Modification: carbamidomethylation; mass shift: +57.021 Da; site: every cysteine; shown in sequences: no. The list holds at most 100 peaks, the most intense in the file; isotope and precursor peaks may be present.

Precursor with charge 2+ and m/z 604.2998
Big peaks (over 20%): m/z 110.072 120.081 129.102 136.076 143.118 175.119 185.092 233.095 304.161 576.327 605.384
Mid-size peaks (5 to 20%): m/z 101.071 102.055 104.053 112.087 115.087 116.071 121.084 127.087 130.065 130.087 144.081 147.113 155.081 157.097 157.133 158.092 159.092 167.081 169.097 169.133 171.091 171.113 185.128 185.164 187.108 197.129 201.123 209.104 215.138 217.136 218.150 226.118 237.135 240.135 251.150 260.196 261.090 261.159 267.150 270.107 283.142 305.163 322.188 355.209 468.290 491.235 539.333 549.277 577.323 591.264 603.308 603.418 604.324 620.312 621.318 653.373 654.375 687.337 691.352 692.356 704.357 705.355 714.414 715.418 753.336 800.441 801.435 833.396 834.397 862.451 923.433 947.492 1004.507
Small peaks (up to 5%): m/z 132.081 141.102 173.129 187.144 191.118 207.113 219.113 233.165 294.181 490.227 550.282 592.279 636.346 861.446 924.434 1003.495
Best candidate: EMFFNALHAK
Estimated confidence: 99%
Alternative assignments: nothing close
Elemental formula: C56H82N14O14S; Calculated mass: 1206.5856 Da; Mass error: -0.4 ppm; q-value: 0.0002; From protein: Oxysterol-binding protein (NCU03258, Q7RW03); Protein positions: 295-304; Measured neutral mass: 1206.585 Da
Marked peaks:
m/z 102.055: a1
m/z 104.053: imm(M)
m/z 110.072: imm(H)
m/z 120.081: imm(F)
m/z 121.084: imm(F) M+1
m/z 129.102: y1-18
m/z 130.087: y1-17
m/z 147.113: y1
m/z 201.123: y2-17
m/z 218.150: y2
m/z 233.095: a2
m/z 261.090: b2
m/z 322.188: ALH internal
m/z 355.209: y3
m/z 468.290: y4
m/z 539.333: y5
m/z 636.346: y6-17
m/z 653.373: y6
m/z 654.375: y6 M+1
m/z 800.441: y7

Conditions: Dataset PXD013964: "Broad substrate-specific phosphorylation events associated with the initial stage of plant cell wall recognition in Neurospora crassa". The sample was obtained from Neurospora crassa. The sample: strain: FGSC 2489; genotype: wild type; medium: Vogel's salts, pre-grown on 2% sucrose; treatment: glucomannodextrins; dose: 2 mM; time: 2 minute. The protease used was trypsin. Recorded on Q Exactive.